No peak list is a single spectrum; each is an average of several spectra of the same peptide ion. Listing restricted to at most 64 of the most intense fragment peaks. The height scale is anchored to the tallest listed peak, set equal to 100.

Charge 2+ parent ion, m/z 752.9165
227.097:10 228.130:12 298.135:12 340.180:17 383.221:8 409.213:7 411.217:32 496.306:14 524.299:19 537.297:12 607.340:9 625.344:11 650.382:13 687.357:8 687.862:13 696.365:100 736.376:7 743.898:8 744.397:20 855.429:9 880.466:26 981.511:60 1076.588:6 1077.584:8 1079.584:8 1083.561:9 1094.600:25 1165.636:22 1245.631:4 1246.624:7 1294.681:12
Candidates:
  LPEALTETLNYLK, 99%
Chemical formula: C69H113N15O22
Matched intensity: 94%
Bonds covered: 9 of 12
Residues whose order the peaks leave open: E7-T8, N10-Y11, L12-K13
Assignments: 696.365: y12²⁺ | 981.511: y8 | 411.217: b4 | 880.466: y7 | 1094.600: y9 | 1165.636: y10 | 744.397: prec-NH3²⁺ | 524.299: b5 | 340.180: b3 | 496.306: a5 | 687.862: y12-NH3²⁺ | 650.382: y5 | 537.297: y4 | 1294.681: y11 | 298.135: int. PEA | 228.130: int. LN | 625.344: b6 | 227.097: int. PE | 855.429: b8 | 607.340: b6-H2O | 743.898: prec-H2O²⁺ | 687.357: y12-H2O²⁺ | 1077.584: y9-NH3 | 383.221: a4 | 736.376: b7-H2O | 1076.588: y9-H2O | 1245.631: b11

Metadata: Taxon: Zea mays. Fragmented using CID.